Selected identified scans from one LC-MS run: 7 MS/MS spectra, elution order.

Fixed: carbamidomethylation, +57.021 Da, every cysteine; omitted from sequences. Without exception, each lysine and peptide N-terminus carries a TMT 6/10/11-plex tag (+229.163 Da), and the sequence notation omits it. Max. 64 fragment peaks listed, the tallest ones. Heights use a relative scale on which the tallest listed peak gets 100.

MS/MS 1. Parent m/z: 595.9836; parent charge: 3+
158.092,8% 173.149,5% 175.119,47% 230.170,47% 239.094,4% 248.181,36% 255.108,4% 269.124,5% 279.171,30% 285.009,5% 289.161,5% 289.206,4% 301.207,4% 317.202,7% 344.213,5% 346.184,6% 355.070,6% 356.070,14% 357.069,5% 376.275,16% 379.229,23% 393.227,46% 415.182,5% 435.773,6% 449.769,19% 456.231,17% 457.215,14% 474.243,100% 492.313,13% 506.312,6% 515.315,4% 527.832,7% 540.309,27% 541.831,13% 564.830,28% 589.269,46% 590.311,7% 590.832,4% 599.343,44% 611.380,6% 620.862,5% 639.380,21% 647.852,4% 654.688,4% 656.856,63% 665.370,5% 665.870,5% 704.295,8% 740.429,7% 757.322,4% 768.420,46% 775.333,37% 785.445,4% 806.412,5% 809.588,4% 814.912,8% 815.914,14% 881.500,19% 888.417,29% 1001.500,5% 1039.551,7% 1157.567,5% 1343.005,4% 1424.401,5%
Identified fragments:
- 175.119: y1 +R
- 289.161: y2 +N
- 346.184: y3 +G
- 474.243: y4 +Q
- 589.269: y5 +D
- 704.295: y6 +N(deam)
- 775.333: y7 +A
- 888.417: y8 +I
- 1001.500: y9 +I
- 344.213: b1 +N
- 279.171: b3++ +GR
- 785.445: b5 +VE
- 393.227: b5++
- 449.769: b6++ +I
- 506.312: b7++ +I
- 541.831: b8++ +A
- 599.343: b9++ +N(deam)
- 656.856: b10++ +D
- 806.412: b13++ +QGN
- 158.092: y1-NH3
- 456.231: y4-H2O
- 457.215: y4-NH3
- 757.322: y7-H2O
- 540.309: b3-NH3
- 639.380: b4-NH3
- 768.420: b5-NH3
- 881.500: b6-NH3
- 590.832: b9-NH3++
- 647.852: b10-H2O++
- 590.311: precursor-NH3+++
- 415.182: internal IAN(deam)D
- 230.170: intact tag
Proposed peptide: NGRVEIIAN(deam)DQGNR (high)
Precursor mass error: -2.4 ppm
Organism: Homo sapiens

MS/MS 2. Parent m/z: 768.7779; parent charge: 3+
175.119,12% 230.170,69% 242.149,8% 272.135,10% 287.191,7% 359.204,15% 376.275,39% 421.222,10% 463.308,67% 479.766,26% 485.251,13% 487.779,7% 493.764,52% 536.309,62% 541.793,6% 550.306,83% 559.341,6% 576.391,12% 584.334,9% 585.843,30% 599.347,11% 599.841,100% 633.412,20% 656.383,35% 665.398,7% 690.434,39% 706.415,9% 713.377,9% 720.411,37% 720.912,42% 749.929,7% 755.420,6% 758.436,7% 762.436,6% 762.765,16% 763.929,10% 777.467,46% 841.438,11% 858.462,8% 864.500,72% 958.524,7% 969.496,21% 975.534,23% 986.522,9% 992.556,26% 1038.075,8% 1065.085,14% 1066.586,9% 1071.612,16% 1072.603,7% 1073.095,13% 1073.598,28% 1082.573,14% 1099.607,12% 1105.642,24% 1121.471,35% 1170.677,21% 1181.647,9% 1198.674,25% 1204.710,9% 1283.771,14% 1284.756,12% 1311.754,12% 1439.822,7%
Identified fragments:
- 376.275: y1 +K
- 463.308: y2 +S
- 576.391: y3 +L
- 633.412: y4 +G
- 690.434: y5 +G
- 777.467: y6 +S
- 864.500: y7 +S
- 992.556: y8 +Q
- 1105.642: y9 +I
- 1204.710: y10 +V
- 287.191: b1 +G
- 858.462: b6
- 986.522: b7 +Q
- 493.764: b7++
- 1099.607: b8 +I
- 550.306: b8++
- 1198.674: b9 +V
- 599.841: b9++
- 1311.754: b10 +I
- 656.383: b10++
- 1439.822: b11 +Q
- 720.411: b11++
- 763.929: b12++ +S
- 975.534: y8-NH3
- 487.779: y8-H2O++
- 584.334: b4-NH3
- 713.377: b5-NH3
- 841.438: b6-NH3
- 421.222: b6-NH3++
- 969.496: b7-NH3
- 485.251: b7-NH3++
- 1082.573: b8-NH3
- 541.793: b8-NH3++
- 1181.647: b9-NH3
- 755.420: b12-NH3++
- 958.524: a7
- 1071.612: a8
- 1170.677: a9
- 1283.771: a10
- 762.436: precursor-H2O+++
- 762.765: precursor-NH3+++
- 242.149: internal QI
- 230.170: intact tag
- 720.912: b11++ iso1
Proposed peptide: GTGREQQIVIQSSGGLSK via the M+1 peak (high)
Organism: Homo sapiens

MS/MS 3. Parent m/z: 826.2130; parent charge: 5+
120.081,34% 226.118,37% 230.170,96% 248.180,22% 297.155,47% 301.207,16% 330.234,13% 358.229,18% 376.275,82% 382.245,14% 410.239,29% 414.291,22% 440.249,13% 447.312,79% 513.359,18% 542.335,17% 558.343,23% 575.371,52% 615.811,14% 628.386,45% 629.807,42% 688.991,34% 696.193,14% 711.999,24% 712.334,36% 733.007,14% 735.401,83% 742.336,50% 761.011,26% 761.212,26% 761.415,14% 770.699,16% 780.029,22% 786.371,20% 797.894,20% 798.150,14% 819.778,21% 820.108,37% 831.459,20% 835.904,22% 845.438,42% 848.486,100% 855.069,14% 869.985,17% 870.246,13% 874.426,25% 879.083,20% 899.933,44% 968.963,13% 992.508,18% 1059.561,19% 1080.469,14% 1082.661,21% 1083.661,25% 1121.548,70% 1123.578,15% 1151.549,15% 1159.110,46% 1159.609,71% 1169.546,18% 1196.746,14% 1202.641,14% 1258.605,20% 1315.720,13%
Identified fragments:
- 376.275: y1 +K
- 447.312: y2 +A
- 575.371: y3 +Q
- 735.401: y4 +C
- 848.486: y5 +L
- 301.207: b1 +A
- 414.291: b2 +I
- 513.359: b3 +V
- 628.386: b4 +D
- 845.438: b6 +CG
- 992.508: b7 +F
- 1121.548: b8 +E
- 1258.605: b9 +H
- 629.807: b9++
- 786.371: b12++ +PSE
- 835.904: b13++ +V
- 899.933: b14++ +Q
- 688.991: b16+++ +HE
- 742.336: b17+++ +C
- 1169.546: b18++ +I
- 780.029: b18+++
- 855.069: b20+++ +PQ
- 558.343: y3-NH3
- 831.459: y5-NH3
- 1202.641: y9-CH4SO
- 1315.720: y10-CH4SO
- 226.118: internal PQ
- 297.155: internal PQA
- 410.239: internal IPQA
- 120.081: imm(F)
- 230.170: intact tag
Proposed peptide: AIVDCGFEHPSEVQHECIPQAILGM(ox)DVLCQAK via the M+1 peak (fairly high); alternatively AIVDCGFEHPSEVQHECIP(ox)QAILGMDVLCQAK via the M+1 peak (very low)

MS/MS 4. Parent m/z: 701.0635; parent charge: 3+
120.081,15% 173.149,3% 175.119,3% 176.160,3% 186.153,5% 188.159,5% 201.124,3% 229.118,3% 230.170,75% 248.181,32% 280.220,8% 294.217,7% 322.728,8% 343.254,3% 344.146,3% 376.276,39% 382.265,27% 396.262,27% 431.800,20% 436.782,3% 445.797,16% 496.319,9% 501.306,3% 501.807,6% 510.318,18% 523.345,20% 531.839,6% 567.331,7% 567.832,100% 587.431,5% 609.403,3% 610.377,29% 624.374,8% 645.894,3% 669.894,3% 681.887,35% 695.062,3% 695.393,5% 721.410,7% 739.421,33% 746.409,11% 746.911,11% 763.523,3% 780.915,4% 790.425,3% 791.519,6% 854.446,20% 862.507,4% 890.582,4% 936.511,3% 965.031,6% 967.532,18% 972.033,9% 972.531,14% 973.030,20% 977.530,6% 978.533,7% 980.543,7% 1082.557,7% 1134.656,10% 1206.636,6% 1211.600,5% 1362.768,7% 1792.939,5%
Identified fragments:
- 376.276: y1 +K
- 523.345: y2 +F
- 610.377: y3 +S
- 739.421: y4 +E
- 854.446: y5 +D
- 967.532: y6 +L
- 1082.557: y7 +D
- 1211.600: y8 +E
- 587.431: b1 +K
- 294.217: b1++
- 322.728: b2++ +G
- 791.519: b3 +F
- 396.262: b3++
- 890.582: b4 +V
- 445.797: b4++
- 510.318: b5++ +E
- 1134.656: b6 +D
- 567.832: b6++
- 624.374: b7++ +L
- 1362.768: b8 +D
- 681.887: b8++
- 746.409: b9++ +E
- 721.410: y4-H2O
- 501.807: b5-NH3++
- 780.915: b10-H2O++
- 763.523: a3
- 695.062: precursor-H2O+++
- 695.393: precursor-NH3+++
- 201.124: internal VE-CO
- 229.118: internal VE
- 344.146: internal VED
- 120.081: imm(F)
- 230.170: intact tag
- 746.911: b9++ iso1
Proposed peptide: KGFVEDLDESFK (high)
Precursor mass error: -1.2 ppm
Organism: Homo sapiens

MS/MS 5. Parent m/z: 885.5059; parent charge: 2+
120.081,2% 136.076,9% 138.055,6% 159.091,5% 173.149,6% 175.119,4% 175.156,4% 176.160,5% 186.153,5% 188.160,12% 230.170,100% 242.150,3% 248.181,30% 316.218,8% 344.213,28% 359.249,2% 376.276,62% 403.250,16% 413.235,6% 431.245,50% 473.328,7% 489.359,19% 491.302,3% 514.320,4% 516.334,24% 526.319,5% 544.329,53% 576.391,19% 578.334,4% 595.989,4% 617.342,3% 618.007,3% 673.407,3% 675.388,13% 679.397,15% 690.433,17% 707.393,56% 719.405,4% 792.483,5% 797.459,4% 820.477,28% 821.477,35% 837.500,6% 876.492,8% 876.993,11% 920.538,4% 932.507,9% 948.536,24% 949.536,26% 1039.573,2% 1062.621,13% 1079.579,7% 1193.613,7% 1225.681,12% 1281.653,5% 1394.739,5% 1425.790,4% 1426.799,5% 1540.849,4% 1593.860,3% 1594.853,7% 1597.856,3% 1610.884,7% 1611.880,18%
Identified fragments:
- 376.276: y1 +K
- 489.359: y2 +L
- 576.391: y3 +S
- 690.433: y4 +N
- 821.477: y5 +M
- 949.536: y6 +Q
- 1062.621: y7 +L
- 1225.681: y8 +Y
- 1425.790: y10 +SL
- 344.213: b1 +N
- 431.245: b2 +S
- 544.329: b3 +L
- 707.393: b4 +Y
- 820.477: b5 +L
- 948.536: b6 +Q
- 1079.579: b7 +M
- 1193.613: b8 +N
- 359.249: y1-NH3
- 673.407: y4-NH3
- 932.507: y6-NH3
- 413.235: b2-H2O
- 526.319: b3-H2O
- 316.218: a1
- 403.250: a2
- 516.334: a3
- 679.397: a4
- 792.483: a5
- 920.538: a6
- 876.492: precursor-NH3++
- 242.150: internal LQ
- 136.076: imm(Y)
- 230.170: intact tag
- 876.993: precursor-NH3++ iso1
- 1426.799: y10 iso1
Proposed peptide: NSLYLQMNSLK via the M+1 peak (high)
Organism: Homo sapiens

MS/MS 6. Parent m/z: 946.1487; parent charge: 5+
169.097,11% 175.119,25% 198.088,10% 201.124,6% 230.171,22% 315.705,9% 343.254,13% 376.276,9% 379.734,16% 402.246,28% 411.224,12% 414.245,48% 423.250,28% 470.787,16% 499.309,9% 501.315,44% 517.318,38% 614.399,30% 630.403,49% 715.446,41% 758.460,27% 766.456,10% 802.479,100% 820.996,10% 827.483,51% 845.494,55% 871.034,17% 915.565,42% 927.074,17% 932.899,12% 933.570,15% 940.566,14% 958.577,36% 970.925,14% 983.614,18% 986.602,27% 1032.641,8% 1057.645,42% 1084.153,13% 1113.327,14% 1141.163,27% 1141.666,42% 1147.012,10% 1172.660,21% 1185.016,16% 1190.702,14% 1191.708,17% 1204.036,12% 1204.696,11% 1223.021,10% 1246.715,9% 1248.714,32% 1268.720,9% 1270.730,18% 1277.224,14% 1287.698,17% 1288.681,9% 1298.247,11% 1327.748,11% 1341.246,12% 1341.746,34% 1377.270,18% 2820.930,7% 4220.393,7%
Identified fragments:
- 175.119: y1 +R
- 402.246: y3 +LN
- 501.315: y4 +V
- 614.399: y5 +L
- 715.446: y6 +T
- 802.479: y7 +S
- 915.565: y8 +L
- 986.602: y9 +A
- 1172.660: y11 +GE
- 1287.698: y12 +D
- 1223.021: y32+++
- 343.254: b1 +I
- 517.318: b3 +SS
- 630.403: b4 +I
- 758.460: b5 +Q
- 845.494: b6 +S
- 958.577: b7 +I
- 1057.645: b8 +V
- 932.899: b22+++
- 1113.327: b27+++
- 1246.715: b31+++
- 499.309: b3-H2O
- 827.483: b6-H2O
- 940.566: b7-H2O
- 169.097: internal PA
- 201.124: internal SI
- 411.224: internal PALE
- 230.171: intact tag
Proposed peptide: ISSIQSIVPALEIANAHRKPLVIIAEDVDGEALSTLVLNR via the M+3 peak (fairly high); alternatively ISSIQSIVPALEIAN(deam)AHRKPLVIIAEDVDGEALSTLVLNR via the M+2 peak (very low)
Organism: Homo sapiens

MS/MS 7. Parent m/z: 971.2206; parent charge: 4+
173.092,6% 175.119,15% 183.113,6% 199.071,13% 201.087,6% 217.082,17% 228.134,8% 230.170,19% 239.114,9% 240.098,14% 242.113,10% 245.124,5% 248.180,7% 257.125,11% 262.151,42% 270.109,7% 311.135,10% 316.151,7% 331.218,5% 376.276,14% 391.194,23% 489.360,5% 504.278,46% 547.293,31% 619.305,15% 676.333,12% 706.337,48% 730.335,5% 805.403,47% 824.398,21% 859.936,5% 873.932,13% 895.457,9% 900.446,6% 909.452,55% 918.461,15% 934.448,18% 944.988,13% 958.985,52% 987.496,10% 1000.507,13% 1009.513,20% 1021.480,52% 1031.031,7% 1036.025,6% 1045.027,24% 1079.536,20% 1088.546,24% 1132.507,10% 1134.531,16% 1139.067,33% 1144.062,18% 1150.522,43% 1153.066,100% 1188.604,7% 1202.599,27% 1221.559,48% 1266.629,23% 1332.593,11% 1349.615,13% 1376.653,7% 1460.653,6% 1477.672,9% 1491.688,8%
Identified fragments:
- 175.119: y1 +R
- 262.151: y2 +S
- 391.194: y3 +E
- 504.278: y4 +I
- 619.305: y5 +D
- 706.337: y6 +S
- 805.403: y7 +V
- 934.448: y8 +E
- 1021.480: y9 +S
- 1150.522: y10 +E
- 1221.559: y11 +A
- 1349.615: y12 +Q
- 1477.672: y13 +Q
- 331.218: b1 +T
- 547.293: b3 +TD
- 676.333: b4 +E
- 918.461: b6 +EL
- 1134.531: b8 +SE
- 1376.653: b10 +LE
- 1491.688: b11 +D
- 824.398: b12++ +R
- 873.932: b13++ +V
- 909.452: b14++ +A
- 958.985: b15++ +V
- 1009.513: b16++ +T
- 1045.027: b17++ +A
- 1088.546: b18++ +S
- 1153.066: b19++ +E
- 1202.599: b20++ +V
- 1266.629: b21++ +Q
- 245.124: y2-NH3
- 1132.507: y10-H2O
- 1332.593: y12-NH3
- 1460.653: y13-NH3
- 730.335: y13-H2O++
- 900.446: b6-H2O
- 1000.507: b16-H2O++
- 1036.025: b17-H2O++
- 1079.536: b18-H2O++
- 1144.062: b19-H2O++
- 173.092: internal TA
- 199.071: internal TD-H2O
- 201.087: internal AE
- 217.082: internal TD
- 228.134: internal VQ
- 257.125: internal QQ
- 316.151: internal SEV
- 230.170: intact tag
Proposed peptide: TTDEELSELEDRVAVTASEVQQAESEVSDIESR via the M+1 peak (high)
Organism: Homo sapiens

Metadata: Sample organism: Homo sapiens. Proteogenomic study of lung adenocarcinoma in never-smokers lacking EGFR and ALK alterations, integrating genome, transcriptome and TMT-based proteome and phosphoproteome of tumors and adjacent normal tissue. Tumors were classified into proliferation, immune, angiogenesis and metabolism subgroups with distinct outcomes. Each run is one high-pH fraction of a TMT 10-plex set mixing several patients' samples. Recorded for this sample: material: lung tissue; clinical group: never-smoker lung adenocarcinoma without EGFR or ALK alteration; extract: tryptic peptides, high-pH reversed-phase fraction, global proteome; fraction: 21. The enzyme used for digestion was trypsin. Fragmentation was carried out by HCD, with Q Exactive as the instrument.